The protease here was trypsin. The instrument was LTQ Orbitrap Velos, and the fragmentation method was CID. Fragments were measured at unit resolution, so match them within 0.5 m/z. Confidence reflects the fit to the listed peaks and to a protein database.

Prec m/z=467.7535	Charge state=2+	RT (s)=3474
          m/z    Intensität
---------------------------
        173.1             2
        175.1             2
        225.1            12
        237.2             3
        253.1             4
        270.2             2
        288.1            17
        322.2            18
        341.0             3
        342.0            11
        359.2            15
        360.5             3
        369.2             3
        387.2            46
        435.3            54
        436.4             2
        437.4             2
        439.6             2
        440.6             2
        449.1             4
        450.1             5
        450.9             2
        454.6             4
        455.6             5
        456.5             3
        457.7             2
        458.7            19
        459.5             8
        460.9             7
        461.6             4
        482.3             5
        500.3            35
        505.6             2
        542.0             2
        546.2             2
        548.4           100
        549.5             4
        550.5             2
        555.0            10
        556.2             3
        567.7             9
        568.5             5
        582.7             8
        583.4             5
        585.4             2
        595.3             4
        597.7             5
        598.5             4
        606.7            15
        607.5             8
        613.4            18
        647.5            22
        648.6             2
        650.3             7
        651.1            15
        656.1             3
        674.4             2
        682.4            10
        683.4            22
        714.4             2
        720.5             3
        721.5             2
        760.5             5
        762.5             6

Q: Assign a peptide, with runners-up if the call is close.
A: DGDVILFR, probability 99%

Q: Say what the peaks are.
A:
548.4 → y(4)
435.3 → y(3)
387.2 → b(4)
500.3 → b(5)
647.5 → y(5)
458.7 → precursor-H2O^2
322.2 → y(2)
613.4 → b(6)
288.1 → b(3)
359.2 → a(4)
762.5 → y(6)
482.3 → b(5)-H2O
760.5 → b(7)
595.3 → b(6)-H2O
549.5 → y(4) 13C
369.2 → b(4)-H2O
175.1 → y(1)
173.1 → b(2)
436.4 → y(3) 13C
648.6 → y(5) 13C